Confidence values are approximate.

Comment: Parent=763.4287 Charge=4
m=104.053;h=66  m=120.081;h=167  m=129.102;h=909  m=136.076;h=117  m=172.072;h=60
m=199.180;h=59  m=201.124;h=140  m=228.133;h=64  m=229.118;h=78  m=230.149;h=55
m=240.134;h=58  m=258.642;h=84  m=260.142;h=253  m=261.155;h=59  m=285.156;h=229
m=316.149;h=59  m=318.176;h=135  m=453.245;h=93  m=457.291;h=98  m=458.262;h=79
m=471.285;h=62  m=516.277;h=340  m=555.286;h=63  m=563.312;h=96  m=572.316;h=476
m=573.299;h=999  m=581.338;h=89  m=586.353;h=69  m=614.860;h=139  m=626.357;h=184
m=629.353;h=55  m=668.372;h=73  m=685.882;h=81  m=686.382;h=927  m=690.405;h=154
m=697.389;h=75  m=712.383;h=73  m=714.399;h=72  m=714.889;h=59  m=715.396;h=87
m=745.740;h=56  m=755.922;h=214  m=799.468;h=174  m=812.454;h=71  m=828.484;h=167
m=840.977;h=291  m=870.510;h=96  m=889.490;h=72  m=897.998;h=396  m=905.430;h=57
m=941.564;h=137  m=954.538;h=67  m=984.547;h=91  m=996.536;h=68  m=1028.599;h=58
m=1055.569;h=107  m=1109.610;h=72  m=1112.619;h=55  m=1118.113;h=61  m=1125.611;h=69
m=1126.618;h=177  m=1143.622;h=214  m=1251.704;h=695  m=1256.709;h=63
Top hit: KTVEKEILSDINGIMKPGLNAILGPTGGGK (confidence 0.99)
PTMs: none
Precursor error: +0.4 ppm
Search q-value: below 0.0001
From protein: Broad substrate specificity ATP-binding cassette transporter ABCG2 (Abcg2, Q7TMS5)
Protein positions: 56-85
Annotation:
m=104.053;h=66(imm M)  m=120.081;h=167(unassigned)  m=129.102;h=909(y1-H2O+)  m=136.076;h=117(unassigned)  m=172.072;h=60(internal NG)
m=199.180;h=59(unassigned)  m=201.124;h=140(internal TV)  m=228.133;h=64(internal IN)  m=229.118;h=78(internal VE)  m=230.149;h=55(b2+)
m=240.134;h=58(unassigned)  m=258.642;h=84(y6++)  m=260.142;h=253(internal MK)  m=261.155;h=59(y3+)  m=285.156;h=229(internal ING)
m=316.149;h=59(internal LSD)  m=318.176;h=135(y4+)  m=453.245;h=93(internal PGLNA)  m=457.291;h=98(unassigned)  m=458.262;h=79(b4+)
m=471.285;h=62(b8++)  m=516.277;h=340(y6+)  m=555.286;h=63(y7-H2O+)  m=563.312;h=96(b10-H2O++)  m=572.316;h=476(b10++)
m=573.299;h=999(y7+)  m=581.338;h=89(unassigned)  m=586.353;h=69(b5+)  m=614.860;h=139(unassigned)  m=626.357;h=184(y14++)
m=629.353;h=55(unassigned)  m=668.372;h=73(y8-H2O+)  m=685.882;h=81(b12++)  m=686.382;h=927(y8+)  m=690.405;h=154(y15++)
m=697.389;h=75(b6-H2O+)  m=712.383;h=73(unassigned)  m=714.399;h=72(unassigned)  m=714.889;h=59(unassigned)  m=715.396;h=87(b6+)
m=745.740;h=56(unassigned)  m=755.922;h=214(y16++)  m=799.468;h=174(y9+)  m=812.454;h=71(unassigned)  m=828.484;h=167(b7+)
m=840.977;h=291(y18++)  m=870.510;h=96(y10+)  m=889.490;h=72(y19-NH3++)  m=897.998;h=396(y19++)  m=905.430;h=57(unassigned)
m=941.564;h=137(b8+)  m=954.538;h=67(y20++)  m=984.547;h=91(y11+)  m=996.536;h=68(unassigned)  m=1028.599;h=58(b9+)
m=1055.569;h=107(y22++)  m=1109.610;h=72(unassigned)  m=1112.619;h=55(unassigned)  m=1118.113;h=61(b21-NH3++)  m=1125.611;h=69(b10-H2O+)
m=1126.618;h=177(b21++)  m=1143.622;h=214(b10+)  m=1251.704;h=695(y14+)  m=1256.709;h=63(b11+)

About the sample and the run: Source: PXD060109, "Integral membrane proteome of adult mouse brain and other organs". The biological source of the sample is Mus musculus. The sample: genotype: wild type; material: kidney; extract: integral membrane fraction (carbonate-extracted); time: adult. The peptides come from proteins digested with trypsin.